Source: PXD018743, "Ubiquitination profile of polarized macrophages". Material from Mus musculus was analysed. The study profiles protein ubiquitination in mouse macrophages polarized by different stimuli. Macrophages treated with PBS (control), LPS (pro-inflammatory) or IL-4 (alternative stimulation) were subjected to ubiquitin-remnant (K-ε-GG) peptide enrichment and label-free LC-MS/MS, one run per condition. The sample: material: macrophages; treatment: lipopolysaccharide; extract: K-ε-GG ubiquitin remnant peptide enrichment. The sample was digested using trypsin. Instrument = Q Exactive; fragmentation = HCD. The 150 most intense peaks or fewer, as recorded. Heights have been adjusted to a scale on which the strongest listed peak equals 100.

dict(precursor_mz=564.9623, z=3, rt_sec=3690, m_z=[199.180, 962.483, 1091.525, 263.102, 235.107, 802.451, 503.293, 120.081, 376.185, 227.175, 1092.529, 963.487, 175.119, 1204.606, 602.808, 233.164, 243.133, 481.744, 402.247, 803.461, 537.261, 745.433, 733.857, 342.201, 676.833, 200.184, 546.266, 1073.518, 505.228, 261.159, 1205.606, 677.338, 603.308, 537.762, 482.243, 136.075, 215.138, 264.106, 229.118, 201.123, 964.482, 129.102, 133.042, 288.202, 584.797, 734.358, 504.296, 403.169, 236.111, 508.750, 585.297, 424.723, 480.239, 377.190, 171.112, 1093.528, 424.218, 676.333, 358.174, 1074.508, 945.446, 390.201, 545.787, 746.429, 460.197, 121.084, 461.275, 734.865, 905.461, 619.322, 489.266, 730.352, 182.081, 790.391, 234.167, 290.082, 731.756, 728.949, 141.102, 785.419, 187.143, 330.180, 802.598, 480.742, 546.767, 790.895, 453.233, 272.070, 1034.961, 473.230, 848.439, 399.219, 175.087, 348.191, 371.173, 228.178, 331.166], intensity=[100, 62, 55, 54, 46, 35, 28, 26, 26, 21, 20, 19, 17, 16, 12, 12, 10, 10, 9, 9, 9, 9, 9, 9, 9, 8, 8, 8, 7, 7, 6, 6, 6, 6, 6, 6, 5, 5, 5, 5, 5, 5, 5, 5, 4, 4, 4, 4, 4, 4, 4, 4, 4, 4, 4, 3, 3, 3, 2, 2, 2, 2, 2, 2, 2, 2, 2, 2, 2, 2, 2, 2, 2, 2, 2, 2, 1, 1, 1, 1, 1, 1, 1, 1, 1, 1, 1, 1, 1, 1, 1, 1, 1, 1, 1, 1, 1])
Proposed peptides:
  LIDFLEC[Carbamidomethyl]GK[GG]TNLR (99%)
Error: -0.8 ppm | Bond coverage: 12 of 12 | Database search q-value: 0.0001 | Species: Mus musculus | Precursor neutral mass: 1691.865 Da | Order not fixed by the main ion series: none
Peaks accounted for:
mz,ion
120.081,imm(F)
121.084,imm(F) iso1
133.042,imm(C(cam))
175.119,y1
199.180,a2
200.184,a2 iso1
201.123,int(ID-CO)
215.138,int(LE-CO)
227.175,b2
228.178,b2 iso1
229.118,int(ID)
233.164,int(FL-CO)
234.167,int(FL-CO) iso1
235.107,int(DF-CO)
236.111,int(DF-CO) iso1
243.133,int(LE)
261.159,int(FL)
263.102,int(DF)
264.106,int(DF) iso1
272.070,int(EC[Carbamidomethyl]-H2O)
288.202,y2
290.082,int(EC[Carbamidomethyl])
342.201,b3
376.185,int(IDF)
377.190,int(IDF) iso1
390.201,int(FLE)
402.247,y3
460.197,int(C[Carbamidomethyl]GK[GG])
461.275,a4
473.230,y7-NH3 2+
481.744,y7 2+
482.243,y7 2+ iso1
489.266,b4
503.293,y4
504.296,y4 iso1
505.228,int(DFLE)
537.261,y8-H2O 2+
537.762,y8-H2O 2+ iso1
546.266,y8 2+
546.767,y8 2+ iso1
602.808,y9 2+
603.308,y9 2+ iso1
733.857,y11 2+
734.358,y11 2+ iso1
734.865,y11 2+ iso2
745.433,y5
746.429,y5 iso1
785.419,y6-NH3
790.391,y12 2+
790.895,y12 2+ iso1
802.451,y6
803.461,y6 iso1
945.446,y7-NH3
962.483,y7
963.487,y7 iso1
964.482,y7 iso2
1073.518,y8-H2O
1074.508,y8-NH3
1091.525,y8
1092.529,y8 iso1
1093.528,y8 iso2
1204.606,y9
1205.606,y9 iso1